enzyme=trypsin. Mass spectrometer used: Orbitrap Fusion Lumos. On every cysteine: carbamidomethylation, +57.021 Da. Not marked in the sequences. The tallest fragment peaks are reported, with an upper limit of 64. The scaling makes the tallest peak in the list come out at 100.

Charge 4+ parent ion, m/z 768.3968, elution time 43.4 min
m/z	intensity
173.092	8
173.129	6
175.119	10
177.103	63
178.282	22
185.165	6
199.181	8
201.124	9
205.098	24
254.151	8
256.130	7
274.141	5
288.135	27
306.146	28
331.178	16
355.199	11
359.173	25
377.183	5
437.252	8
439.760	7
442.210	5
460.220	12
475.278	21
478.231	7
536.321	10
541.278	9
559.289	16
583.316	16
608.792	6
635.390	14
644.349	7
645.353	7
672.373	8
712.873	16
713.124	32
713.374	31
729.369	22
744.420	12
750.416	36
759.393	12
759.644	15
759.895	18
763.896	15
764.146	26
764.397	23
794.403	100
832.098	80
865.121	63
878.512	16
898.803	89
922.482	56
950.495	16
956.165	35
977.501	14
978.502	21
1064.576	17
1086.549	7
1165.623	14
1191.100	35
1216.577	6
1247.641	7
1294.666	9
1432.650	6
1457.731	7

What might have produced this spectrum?
GFTATVIPNRGAWLEYETDAKDVVYVR
Probability correct: 0.99
Could also be: -

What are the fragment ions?
- y(1)+, 175.119
- y(3)+, 437.252
- y(4)+, 536.321
- y(5)+, 635.390
- y(6)+, 750.416
- y(7)+, 878.512
- y(7)++, 439.760
- y(8)++, 475.278
- y(9)+, 1064.576
- y(10)+, 1165.623
- y(10)++, 583.316
- y(11)+, 1294.666
- y(12)+, 1457.731
- y(12)++, 729.369
- y(20)++, 1191.100
- y(20)+++, 794.403
- y(21)++, 1247.641
- y(21)+++, 832.098
- y(22)+++, 865.121
- y(23)+++, 898.803
- y(24)+++, 922.482
- y(25)+++, 956.165
- b(2)+, 205.098
- b(3)+, 306.146
- b(4)+, 377.183
- b(5)+, 478.231
- b(3)-H2O+, 288.135
- b(4)-H2O+, 359.173
- b(5)-H2O+, 460.220
- b(6)-H2O+, 559.289
- b(7)-H2O+, 672.373
- a(2)+, 177.103
- precursor-H2O++++, 763.896
- precursor-NH3++++, 764.146
- int TA, 173.092
- int TV-CO, 173.129
- int TV, 201.124
- int TAT-H2O, 256.130
- int TAT, 274.141
- precursor-NH3++++ iso1, 764.397

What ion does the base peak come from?
m/z 794.403 is y(20)+++: the last 20 residues (PNRGAWLEYETDAKDVVYVR), charge 3+.

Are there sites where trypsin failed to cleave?
The sequence shows 2: after R10 and K21.

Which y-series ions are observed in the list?
y1, y3, y4, y5, y6, y7, y8, y9, y10, y11, y12, y20, y21, y22, y23, y24 and y25.